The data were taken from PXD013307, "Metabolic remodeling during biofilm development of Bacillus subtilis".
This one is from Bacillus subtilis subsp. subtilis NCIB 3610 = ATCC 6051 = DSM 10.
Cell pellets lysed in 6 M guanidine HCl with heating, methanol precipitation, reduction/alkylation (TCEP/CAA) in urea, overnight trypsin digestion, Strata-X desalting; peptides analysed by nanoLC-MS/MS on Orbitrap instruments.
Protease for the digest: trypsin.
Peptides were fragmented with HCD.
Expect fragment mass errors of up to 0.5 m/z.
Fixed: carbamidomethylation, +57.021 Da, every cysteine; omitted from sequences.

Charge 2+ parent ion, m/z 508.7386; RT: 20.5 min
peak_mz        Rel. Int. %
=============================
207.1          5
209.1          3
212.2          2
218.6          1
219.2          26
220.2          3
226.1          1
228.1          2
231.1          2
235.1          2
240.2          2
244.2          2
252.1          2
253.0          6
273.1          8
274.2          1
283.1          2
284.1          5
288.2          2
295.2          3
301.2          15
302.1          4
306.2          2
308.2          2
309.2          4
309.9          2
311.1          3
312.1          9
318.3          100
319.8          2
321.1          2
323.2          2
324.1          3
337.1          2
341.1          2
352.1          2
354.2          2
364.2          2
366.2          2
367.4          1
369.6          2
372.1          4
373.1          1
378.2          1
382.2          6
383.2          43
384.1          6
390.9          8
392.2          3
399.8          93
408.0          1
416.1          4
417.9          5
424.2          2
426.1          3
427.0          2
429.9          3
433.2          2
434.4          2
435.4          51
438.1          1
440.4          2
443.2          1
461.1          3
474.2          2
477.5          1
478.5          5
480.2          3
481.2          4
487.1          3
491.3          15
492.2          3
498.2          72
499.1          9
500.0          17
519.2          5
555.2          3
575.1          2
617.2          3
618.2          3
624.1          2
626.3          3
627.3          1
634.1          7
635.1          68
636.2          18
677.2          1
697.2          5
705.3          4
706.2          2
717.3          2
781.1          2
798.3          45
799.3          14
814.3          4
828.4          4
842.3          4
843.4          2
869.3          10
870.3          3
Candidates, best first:
1. FAYHDAHR | firm
Molecular formula: C46H61N15O12
Precursor mass error: +0.2 ppm
Bonds covered: 7 of 7
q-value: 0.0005
Precursor neutral mass: 1015.463 Da
Specificity: one end was not made by the enzyme
Annotation:
* 312.1 = y2
* 383.2 = y3
* 498.2 = y4
* 635.1 = y5
* 318.3 = y5^2
* 798.3 = y6
* 399.8 = y6^2
* 869.3 = y7
* 435.4 = y7^2
* 219.2 = b2
* 382.2 = b3
* 519.2 = b4
* 705.3 = b6
* 842.3 = b7
* 480.2 = y4-18
* 481.2 = y4-17
* 617.2 = y5-18
* 491.3 = a4
* 384.1 = y3+i
* 499.1 = y4+i
* 636.2 = y5+i
* 706.2 = b6+i
* 799.3 = y6+i
* 843.4 = b7+i
* 870.3 = y7+i